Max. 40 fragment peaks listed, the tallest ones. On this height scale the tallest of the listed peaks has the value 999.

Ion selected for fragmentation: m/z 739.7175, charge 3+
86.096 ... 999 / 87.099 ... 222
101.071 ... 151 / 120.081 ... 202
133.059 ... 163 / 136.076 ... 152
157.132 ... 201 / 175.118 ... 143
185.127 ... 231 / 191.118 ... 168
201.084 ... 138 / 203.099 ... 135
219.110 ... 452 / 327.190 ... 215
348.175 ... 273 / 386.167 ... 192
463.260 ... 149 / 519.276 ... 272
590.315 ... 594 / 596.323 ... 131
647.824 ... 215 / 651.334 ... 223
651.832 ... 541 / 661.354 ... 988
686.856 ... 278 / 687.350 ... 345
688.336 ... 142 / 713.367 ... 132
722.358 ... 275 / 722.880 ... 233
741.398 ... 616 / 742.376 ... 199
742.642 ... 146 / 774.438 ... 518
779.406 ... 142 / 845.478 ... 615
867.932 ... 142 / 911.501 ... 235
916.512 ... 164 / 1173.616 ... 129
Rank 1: FAELSHILFDQAALAAGDSLK (90%)
Chemical formula: C101H157N25O31
Monoisotopic mass: 2216.1477 Da
Mass error: -7.7 ppm
Bond coverage: 9 of 20
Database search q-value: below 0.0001
Source protein: Chaperone protein HtpG (htpG, Q88FB9)
Observed mass: 2216.131 Da
Assignments:
ion	m/z
imm(L/I)	86.096
y7	661.354
y9	845.478
y6	590.315
y8	774.438
b2	219.110
b12^2	686.856
b13^2	722.358
y5	519.276
b8	911.501
AL internal	185.127
b11^2	651.334
imm(L/I) M+1	87.099
imm(F)	120.081
DQAA internal	386.167
a2	191.118
y10	916.512
imm(Q)	101.071
b13-H2O^2	713.367
b10	1173.616

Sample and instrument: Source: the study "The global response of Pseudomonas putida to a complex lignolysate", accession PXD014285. The sample was sourced from Pseudomonas putida KT2440. Pseudomonas putida KT2440 was grown on a lignin-derived liquor from sorghum biomass (BCD liquor) and on a model aromatic compound to compare global protein responses. Proteomics of cell pellets was compared across culture conditions and growth times. Sample details: strain: KT2440; material: cell pellet; time: 10 hours. The proteins were cleaved with trypsin. Spectra were acquired on 6550 iFunnel Q-TOF LC/MS.